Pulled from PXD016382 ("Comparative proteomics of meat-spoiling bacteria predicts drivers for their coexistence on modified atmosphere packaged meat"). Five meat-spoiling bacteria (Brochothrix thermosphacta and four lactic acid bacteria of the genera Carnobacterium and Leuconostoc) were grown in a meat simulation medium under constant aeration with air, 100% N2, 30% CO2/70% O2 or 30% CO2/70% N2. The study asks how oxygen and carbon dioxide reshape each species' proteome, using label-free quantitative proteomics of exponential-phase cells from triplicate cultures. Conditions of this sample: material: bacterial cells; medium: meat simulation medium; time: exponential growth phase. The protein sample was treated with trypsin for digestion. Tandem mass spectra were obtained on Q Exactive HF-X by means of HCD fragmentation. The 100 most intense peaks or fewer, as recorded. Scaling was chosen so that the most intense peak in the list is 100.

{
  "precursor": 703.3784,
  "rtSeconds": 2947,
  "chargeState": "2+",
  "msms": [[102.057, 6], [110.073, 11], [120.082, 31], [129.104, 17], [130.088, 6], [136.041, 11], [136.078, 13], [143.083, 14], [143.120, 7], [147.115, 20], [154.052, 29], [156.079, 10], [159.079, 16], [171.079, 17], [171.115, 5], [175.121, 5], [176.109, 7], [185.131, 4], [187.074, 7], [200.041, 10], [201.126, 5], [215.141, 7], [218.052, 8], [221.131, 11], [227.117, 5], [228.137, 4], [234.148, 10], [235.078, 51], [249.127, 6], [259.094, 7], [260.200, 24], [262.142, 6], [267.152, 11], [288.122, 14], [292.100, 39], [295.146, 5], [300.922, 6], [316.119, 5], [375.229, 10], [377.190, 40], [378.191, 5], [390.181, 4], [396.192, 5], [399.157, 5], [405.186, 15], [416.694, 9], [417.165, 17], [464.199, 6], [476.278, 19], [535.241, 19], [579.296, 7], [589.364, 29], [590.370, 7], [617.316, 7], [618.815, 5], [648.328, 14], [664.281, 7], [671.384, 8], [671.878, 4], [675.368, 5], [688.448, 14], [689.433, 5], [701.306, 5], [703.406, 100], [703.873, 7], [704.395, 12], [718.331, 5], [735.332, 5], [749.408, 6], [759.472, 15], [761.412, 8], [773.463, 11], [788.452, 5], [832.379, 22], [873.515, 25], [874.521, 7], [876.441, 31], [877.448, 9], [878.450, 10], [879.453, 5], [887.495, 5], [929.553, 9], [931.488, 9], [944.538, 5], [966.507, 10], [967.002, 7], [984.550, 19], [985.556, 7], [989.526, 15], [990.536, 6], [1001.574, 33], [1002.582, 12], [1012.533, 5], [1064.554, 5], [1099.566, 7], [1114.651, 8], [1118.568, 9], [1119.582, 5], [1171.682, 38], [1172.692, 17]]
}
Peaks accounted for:
235.078 → b2
377.190 → a4
292.100 → b3
1171.682 → y11
1001.574 → y9
589.364 → y5
873.515 → y8
260.200 → y2
147.115 → y1
476.278 → y4
984.550 → y9-NH3
1172.692 → y11 isotope
129.104 → y1-H2O
171.079 → b2-CH4SO
759.472 → y7
405.186 → b4
1002.582 → y9 isotope
375.229 → y3
1114.651 → y10
671.384 → prec-CH4SO++
874.521 → y8 isotope
985.556 → y9-NH3 isotope
590.370 → y5 isotope
130.088 → y1-NH3
378.191 → a4 isotope
701.306 → b7-NH3
718.331 → b7
First choice: SM[Oxidation]GIQNAVLTDLK
Conf.: 0.99
Also possible: none
PTMs: oxidation on M2 | Elemental formula: C59H104N16O21S | Theoretical neutral mass: 1404.7283 Da | Observed mass: 1404.742 Da